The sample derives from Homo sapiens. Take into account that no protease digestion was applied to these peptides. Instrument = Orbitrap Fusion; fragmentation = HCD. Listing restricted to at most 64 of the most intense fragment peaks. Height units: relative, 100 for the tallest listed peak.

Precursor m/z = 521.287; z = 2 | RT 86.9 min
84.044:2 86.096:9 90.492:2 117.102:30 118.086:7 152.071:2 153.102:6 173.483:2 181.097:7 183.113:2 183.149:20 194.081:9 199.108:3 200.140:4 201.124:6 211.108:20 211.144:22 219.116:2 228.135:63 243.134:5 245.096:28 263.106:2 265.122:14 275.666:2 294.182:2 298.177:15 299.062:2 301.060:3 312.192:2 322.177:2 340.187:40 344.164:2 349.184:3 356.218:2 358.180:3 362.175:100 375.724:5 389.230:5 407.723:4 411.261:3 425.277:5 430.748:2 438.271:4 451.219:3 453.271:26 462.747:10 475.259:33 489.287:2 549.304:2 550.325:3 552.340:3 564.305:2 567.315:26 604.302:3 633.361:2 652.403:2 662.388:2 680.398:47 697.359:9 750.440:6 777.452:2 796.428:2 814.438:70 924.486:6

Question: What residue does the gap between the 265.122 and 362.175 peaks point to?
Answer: With a residue mass of 97.053, proline (P) matches the gap of 97.053.

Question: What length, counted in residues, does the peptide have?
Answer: Peptide length = 9 residues.

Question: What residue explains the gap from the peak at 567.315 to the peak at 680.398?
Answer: The spacing of 113.083 matches leucine or isoleucine (L/I), whose residue mass is 113.084.

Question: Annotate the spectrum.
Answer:
118.086: y1
265.122: y2
362.175: y3
475.259: y4
604.302: y5
814.438: y7
228.135: b2
438.271: b4
567.315: b5
680.398: b6
777.452: b7
924.486: b8
201.124: y2-64
298.177: y3-64
344.164: y3-18
411.261: y4-64
750.440: y7-64
796.428: y7-18
211.108: b2-17
549.304: b5-18
662.388: b6-18
200.140: a2
652.403: a6
489.287: precursor-64^2+
183.149: internal PL-28
211.144: internal PL
243.134: internal LE
245.096: internal PM[Oxidation]
322.177: internal PLE-18
340.187: internal PLE
356.218: internal LEL
358.180: internal LPM[Oxidation]
453.271: internal PLEL
550.325: internal PLELP
697.359: internal PLELPM[Oxidation]
84.044: imm(E-18)
86.096: imm(L/I)

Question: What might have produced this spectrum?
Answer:
- VQPLELPM[Oxidation]V: very high, 99%

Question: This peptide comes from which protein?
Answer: Interferon-induced 35 kDa protein (IFI35, P80217), residues 113 to 121.

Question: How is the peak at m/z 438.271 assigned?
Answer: The peak at m/z 438.271 comes from b4, that is, the first 4 residues (VQPL), charge 1+.